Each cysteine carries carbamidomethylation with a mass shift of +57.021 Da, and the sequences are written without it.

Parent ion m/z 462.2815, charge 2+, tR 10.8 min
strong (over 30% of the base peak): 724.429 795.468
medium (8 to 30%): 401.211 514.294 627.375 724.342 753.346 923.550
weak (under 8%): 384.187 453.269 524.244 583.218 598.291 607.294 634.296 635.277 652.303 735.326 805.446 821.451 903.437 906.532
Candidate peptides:
1) KAPLIPER - very high
Precursor mass error: -12.5 ppm | Intensity explained: 70% | Protein: Altered inheritance of mitochondria protein 21 (PDIGIT_LOCUS13739, A0A9W4USB4) | Protein's organism: Periconia digitata | Neutral mass: 922.548 Da | Order not fixed by the main ion series: P6-R8
Interpreted peaks: 384.187 y3-NH3 | 401.211 y3 | 453.269 int LIPE | 514.294 y4 | 627.375 y5 | 724.429 y6 | 795.468 y7

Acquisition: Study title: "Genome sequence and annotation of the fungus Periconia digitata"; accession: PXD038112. Source species: Periconia digitata. Conditions of this sample: strain: Y3 (CNCM I-4278); material: mycelium. The proteins underwent trypsin digestion. The spectra were recorded on timsTOF Pro.